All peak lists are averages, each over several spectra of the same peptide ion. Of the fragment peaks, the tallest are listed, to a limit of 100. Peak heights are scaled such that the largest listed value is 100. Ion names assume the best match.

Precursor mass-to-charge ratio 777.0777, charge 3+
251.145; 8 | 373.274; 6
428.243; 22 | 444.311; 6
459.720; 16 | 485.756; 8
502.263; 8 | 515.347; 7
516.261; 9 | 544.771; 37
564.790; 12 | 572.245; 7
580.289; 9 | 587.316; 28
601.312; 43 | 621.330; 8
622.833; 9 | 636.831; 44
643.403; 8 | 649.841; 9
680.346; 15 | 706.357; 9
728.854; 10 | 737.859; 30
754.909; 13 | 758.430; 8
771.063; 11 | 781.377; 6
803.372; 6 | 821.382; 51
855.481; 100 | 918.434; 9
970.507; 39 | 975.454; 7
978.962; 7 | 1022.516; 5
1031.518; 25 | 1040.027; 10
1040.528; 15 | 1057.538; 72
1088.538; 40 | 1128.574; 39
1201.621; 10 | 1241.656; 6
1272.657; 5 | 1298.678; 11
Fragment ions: 373.27 y3 | 444.31 y4 | 515.35 y5 | 643.40 y6 | 758.43 y7 | 855.48 y8 | 428.24 y8++ | 970.51 y9 | 485.76 y9++ | 1057.54 y10 | 1128.57 y11 | 564.79 y11++ | 1241.66 y12 | 621.33 y12++ | 1298.68 y13 | 649.84 y13++ | 754.91 y15++ | 1040.03 y21++ | 251.15 b2 | 706.36 b7 | 821.38 b8 | 918.43 b9 | 459.72 b9++ | 1031.52 b10 | 516.26 b10++ | 1088.54 b11 | 544.77 b11++ | 1201.62 b12 | 601.31 b12++ | 1272.66 b13 | 636.83 b13++ | 680.35 b14++ | 737.86 b15++ | 978.96 b20++ | 803.37 b8-H2O | 728.85 b15-H2O++ | 771.06 precursor-H2O+++ | 1040.53 y21++ M+1
Proposed peptide: LHPGGPFDPLGLASDPDQAAILK [0.99]
Modifications: none
Chemical formula: C106H165N27O32
Monoisotopic mass: 2328.2114 Da
Intensity explained: 91%
Backbone bonds with an ion: 15 of 22
Stretches of unproven order: L1-H2, P3-F7, I21-K23

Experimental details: The material is from Zea mays. The data were collected using CID fragmentation.